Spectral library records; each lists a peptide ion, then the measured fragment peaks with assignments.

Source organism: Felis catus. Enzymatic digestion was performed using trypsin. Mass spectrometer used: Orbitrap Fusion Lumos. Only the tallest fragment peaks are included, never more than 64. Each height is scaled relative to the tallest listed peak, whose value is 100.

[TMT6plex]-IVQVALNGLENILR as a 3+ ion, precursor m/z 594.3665
101.071;16 (immonium Q)
102.055;9 (immonium E)
104.436;5
110.607;6
115.111;6
118.185;7
118.293;7
120.081;32
133.135;10
144.886;7
155.083;8
165.102;12
175.119;16 (y1)
178.239;32
185.092;16
224.103;16
230.170;44 (cleaved tag)
235.161;10
242.114;28
242.150;25
258.108;19
276.135;24
285.695;19
288.203;13 (y2)
312.119;10
327.202;29 (internal VQV)
329.148;11
355.198;25
376.276;47
438.234;18
442.324;24 (b2)
490.655;10
512.822;21
515.330;31 (y4)
562.356;39
570.381;78 (b3)
577.317;23
633.393;100
644.373;28 (y5)
669.450;63 (b4)
675.342;15
718.386;12
728.374;15
732.461;43
740.487;75 (b5)
746.380;32
814.478;42 (y7)
833.507;43
853.561;10
911.489;15 (y8-17)
928.520;43 (y8)
1041.608;26 (y9)
Confidence: 99%

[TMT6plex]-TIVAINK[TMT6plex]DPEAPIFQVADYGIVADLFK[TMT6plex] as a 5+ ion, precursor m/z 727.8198
120.080;23 (immonium F)
136.075;10 (immonium Y)
171.113;4 (internal VA)
178.239;7
183.149;5 (internal PI-28)
201.123;4
211.143;6 (internal PI)
225.122;3
230.170;14 (cleaved tag)
276.134;10 (internal FQ)
286.139;9 (internal VAD)
298.140;5 (internal PEA)
300.154;3 (internal ADL)
331.217;3 (b1)
376.275;44 (y1)
407.156;6 (internal ADYG)
444.302;4 (b2)
449.203;3 (internal VADY)
470.961;3
486.271;6 (internal PIFQ)
514.308;3
520.240;5
523.343;79 (y2)
531.981;4
537.658;3
543.370;7 (b3)
574.375;4
587.336;4 (internal NK[TMT6plex]D)
599.899;14 (b7^2)
614.407;12 (b4)
619.308;3
636.427;21 (y3)
657.412;76 (b8^2)
699.757;4
732.436;5
751.454;28 (y4)
756.463;8
769.959;5
770.460;37 (b10^2)
770.961;41 (b10^2 iso1)
791.981;7
792.481;9
805.479;5
805.978;100 (b11^2)
806.565;4
813.433;4
822.491;25 (y5)
834.918;3
854.504;7 (b12^2)
897.050;8
911.047;44 (b13^2)
921.558;15 (y6)
984.581;17 (b14^2)
985.083;27 (b14^2 iso1)
991.486;4
1035.644;3
1048.608;13 (b15^2)
1049.110;19 (b15^2 iso1)
1091.666;4 (y8)
1133.666;3 (b17^2)
1191.170;6 (b18^2)
1273.201;3
1301.724;4
1314.817;3
Confidence: 99%

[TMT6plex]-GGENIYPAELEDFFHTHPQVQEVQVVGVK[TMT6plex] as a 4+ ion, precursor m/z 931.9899
101.071;9 (immonium Q)
110.071;10 (immonium H)
120.081;7 (immonium F)
136.076;46 (immonium Y)
169.097;9 (internal PA)
226.118;9 (internal PQ)
228.134;10 (internal NI)
230.170;21 (cleaved tag)
298.139;17 (internal PAE)
325.187;8 (internal PQV)
357.178;9 (internal ENI)
376.276;72 (y1)
420.778;7
447.313;9
473.256;11 (b3)
475.345;25 (y2)
532.366;97 (y3)
534.344;12
582.290;11 (internal PQVQE)
587.299;64 (b4)
608.365;7
631.435;89 (y4)
635.391;13
655.292;14 (internal PAELED)
672.388;32 (a5)
699.376;11
700.383;96 (b5)
730.503;31 (y5)
748.475;15
795.724;11
805.055;12
835.450;16 (a6)
838.076;9
841.539;8 (y6-17)
858.561;29 (y6)
859.407;7
863.446;100 (b6)
880.763;20
914.450;8
917.768;12
923.447;13 (b22^3)
923.779;38 (b22^3 iso1)
941.455;7
956.798;7
957.627;7 (y7)
972.489;8
974.968;10 (b15^2)
975.475;13 (b15^2 iso1)
1016.481;10 (b16-18^2)
1025.491;11 (b16^2)
1031.548;7
1072.533;9
1080.021;8
1080.526;13
1085.011;15 (b17-18^2)
1094.024;13 (b17^2)
1160.576;15 (b9)
1202.575;15
1207.076;7
1242.614;7
1256.615;16
1385.164;8
1432.253;8
1517.734;8 (b12)
Confidence: 99%